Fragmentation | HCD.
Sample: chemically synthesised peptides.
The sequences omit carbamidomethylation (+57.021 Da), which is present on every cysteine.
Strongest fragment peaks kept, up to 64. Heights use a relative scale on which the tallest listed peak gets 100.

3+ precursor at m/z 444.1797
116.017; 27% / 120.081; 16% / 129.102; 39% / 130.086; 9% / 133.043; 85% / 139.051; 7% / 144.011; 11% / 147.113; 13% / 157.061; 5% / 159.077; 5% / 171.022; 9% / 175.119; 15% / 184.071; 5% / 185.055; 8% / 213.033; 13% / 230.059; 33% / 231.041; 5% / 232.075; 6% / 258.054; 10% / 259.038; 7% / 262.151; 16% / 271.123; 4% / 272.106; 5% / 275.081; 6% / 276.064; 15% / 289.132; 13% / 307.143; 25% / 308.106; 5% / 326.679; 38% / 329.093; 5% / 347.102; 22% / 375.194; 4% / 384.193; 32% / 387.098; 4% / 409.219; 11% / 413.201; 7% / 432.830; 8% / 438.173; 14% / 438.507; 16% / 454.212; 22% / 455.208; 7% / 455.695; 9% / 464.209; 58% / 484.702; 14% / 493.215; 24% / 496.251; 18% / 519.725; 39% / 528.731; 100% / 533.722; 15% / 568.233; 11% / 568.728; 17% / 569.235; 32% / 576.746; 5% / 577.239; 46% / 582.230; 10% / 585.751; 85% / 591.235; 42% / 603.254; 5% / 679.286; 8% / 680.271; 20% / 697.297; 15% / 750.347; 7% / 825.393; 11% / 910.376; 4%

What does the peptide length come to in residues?
The peptide is 10 residues long.

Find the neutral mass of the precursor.
1329.517 Da; that is (m/z − 1.00728) times 3.

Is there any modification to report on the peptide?
Nope.

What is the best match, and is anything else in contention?
CNECDRSFSR - 99%

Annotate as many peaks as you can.
m/z 528.731: y8(2+)
m/z 133.043: a1
m/z 585.751: y9(2+)
m/z 464.209: y7(2+)
m/z 577.239: y9-17(2+)
m/z 519.725: y8-18(2+)
m/z 326.679: y5(2+)
m/z 384.193: y6(2+)
m/z 496.251: y4
m/z 438.507: p-17(3+)
m/z 262.151: y2
m/z 120.081: immonium F
m/z 175.119: y1
m/z 276.064: internal-CD
m/z 438.173: p-18(3+)
m/z 409.219: y3
m/z 258.054: b2-17
m/z 455.695: y7-17(2+)
m/z 750.347: y6-17
m/z 455.208: y7-18(2+)
m/z 275.081: b2
m/z 576.746: y9-18(2+)
m/z 387.098: b3-17
m/z 910.376: y7-17

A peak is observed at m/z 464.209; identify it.
m/z 464.209 represents y7(2+), namely the last 7 residues (CDRSFSR), charge 2+.